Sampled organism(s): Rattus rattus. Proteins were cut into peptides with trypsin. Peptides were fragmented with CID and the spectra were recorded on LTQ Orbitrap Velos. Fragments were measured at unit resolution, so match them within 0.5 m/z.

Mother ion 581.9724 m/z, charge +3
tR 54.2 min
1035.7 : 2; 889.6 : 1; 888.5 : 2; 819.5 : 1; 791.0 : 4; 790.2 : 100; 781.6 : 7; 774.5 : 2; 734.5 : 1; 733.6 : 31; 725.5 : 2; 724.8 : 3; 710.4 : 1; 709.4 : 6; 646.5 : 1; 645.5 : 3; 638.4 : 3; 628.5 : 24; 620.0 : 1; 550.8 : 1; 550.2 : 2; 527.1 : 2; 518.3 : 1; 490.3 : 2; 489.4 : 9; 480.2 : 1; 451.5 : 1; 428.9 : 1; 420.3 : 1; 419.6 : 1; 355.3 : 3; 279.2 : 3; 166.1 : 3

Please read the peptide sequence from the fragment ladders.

The uncharged mass of the precursor at m/z 581.9724 (3+) is 1742.895 Da.

For the y series, read from the C-terminus and start from water plus a proton (19.018):
y1 166.1: +147.1 = F
y2 279.2: +113.1 = L/I
y4 489.4: +210.2 = possibly L/I + P
y5 645.5: +156.1 = R
y6 774.5: +129.0 = E
y7 888.5: +114.0 = N
y8 1035.7: +147.2 = F
Remainder from the last y ion to MH+: 708.2 = a stretch of undetermined residues

b ladder as read from the N-terminus, with a proton (1.007) as the base:
b1 420.3: +419.3 = D with the terminal +304.21
b3 638.4: +218.1 = possibly A + F, or A + M(+15.99), or M + S
b4 709.4: +71.0 = A

From these steps alone: [iTRAQ8plex]-D<gap 218.1>AFNER<gap 210.2>LF. Mass does not tell L from I, so L stands for either.

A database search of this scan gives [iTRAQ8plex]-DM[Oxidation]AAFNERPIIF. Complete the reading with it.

The gap of 218.1 is M[Oxidation]A, calculated 218.073.
The gap of 210.2 is PI, calculated 210.137.
Total: 1742.897 Da calculated, 1742.895 Da from the precursor.

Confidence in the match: confident, 99%
What each peak is:
| m/z | ion |
|---|---|
| 166.1 | y1 +F |
| 279.2 | y2 +I |
| 489.4 | y4 +PI |
| 645.5 | y5 +R |
| 774.5 | y6 +E |
| 888.5 | y7 +N |
| 1035.7 | y8 +F |
| 420.3 | b1 +[iTRAQ8plex]-D |
| 638.4 | b3 +M[Oxidation]A |
| 709.4 | b4 +A |
| 355.3 | b4(2+) |
| 733.6 | b10(2+) |
| 790.2 | b11(2+) +I |
| 628.5 | b8(2+) or y5-NH3 |
| 490.3 | y4 13C |
| 646.5 | y5 13C |
| 710.4 | b4 13C |
| 889.6 | y7 13C |